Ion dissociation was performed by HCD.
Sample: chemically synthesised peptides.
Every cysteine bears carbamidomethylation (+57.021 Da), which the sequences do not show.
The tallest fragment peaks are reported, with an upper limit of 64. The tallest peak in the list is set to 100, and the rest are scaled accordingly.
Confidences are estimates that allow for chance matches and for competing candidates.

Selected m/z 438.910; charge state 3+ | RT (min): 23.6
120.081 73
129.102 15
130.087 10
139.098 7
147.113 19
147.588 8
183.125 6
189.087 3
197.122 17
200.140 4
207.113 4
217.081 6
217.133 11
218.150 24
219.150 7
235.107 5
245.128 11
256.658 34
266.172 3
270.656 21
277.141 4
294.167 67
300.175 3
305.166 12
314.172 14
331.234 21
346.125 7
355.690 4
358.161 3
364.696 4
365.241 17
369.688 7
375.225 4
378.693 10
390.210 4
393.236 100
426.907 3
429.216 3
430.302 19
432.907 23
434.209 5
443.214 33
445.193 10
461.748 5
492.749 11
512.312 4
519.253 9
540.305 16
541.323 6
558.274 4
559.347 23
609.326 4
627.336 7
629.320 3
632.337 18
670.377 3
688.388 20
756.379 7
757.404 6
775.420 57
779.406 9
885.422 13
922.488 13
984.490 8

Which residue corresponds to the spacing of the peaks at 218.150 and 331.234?
The interval measures 113.084 and matches leucine or isoleucine (L/I), residue mass 113.084.

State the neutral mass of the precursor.
The calculation (m/z − 1.00728) × 3 returns 1313.708 Da.

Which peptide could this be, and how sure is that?
RHVFSEEVLAK
Probability correct: 0.99

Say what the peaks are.
120.081 → imm F
129.102 → y1-18
130.087 → y1-17
147.113 → y1
147.588 → b2^2
189.087 → int(SE-28)
197.122 → b3^2
200.140 → y2-18
207.113 → int(FS-28)
217.081 → int(SE)
218.150 → y2
235.107 → int(FS)
266.172 → a2
270.656 → b4^2
277.141 → b2-17
294.167 → b2
305.166 → b5-18^2
314.172 → b5^2
331.234 → y3
346.125 → int(SEE)
358.161 → int(EEV)
365.241 → a3
369.688 → b6-18^2
375.225 → b3-18
378.693 → b6^2
393.236 → b3
430.302 → y4
432.907 → parent-18^3
434.209 → b7-18^2
443.214 → b7^2
445.193 → int(SEEV)
461.748 → y8^2
492.749 → b8^2
512.312 → a4
540.305 → b4
559.347 → y5
609.326 → b5-18
627.336 → b5
670.377 → y6-18
688.388 → y6
756.379 → b6
757.404 → y7-18
775.420 → y7
885.422 → b7
922.488 → y8
984.490 → b8

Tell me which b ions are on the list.
b2, b3, b4, b5, b6, b7 and b8.

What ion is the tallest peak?
mz=393.236; ion=b3; description=the first 3 residues (RHV), charge 1+

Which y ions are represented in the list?
y1, y2, y3, y4, y5, y6, y7 and y8.

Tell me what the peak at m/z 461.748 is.
The peak at m/z 461.748 belongs to y8^2, i.e. the last 8 residues (FSEEVLAK), charge 2+.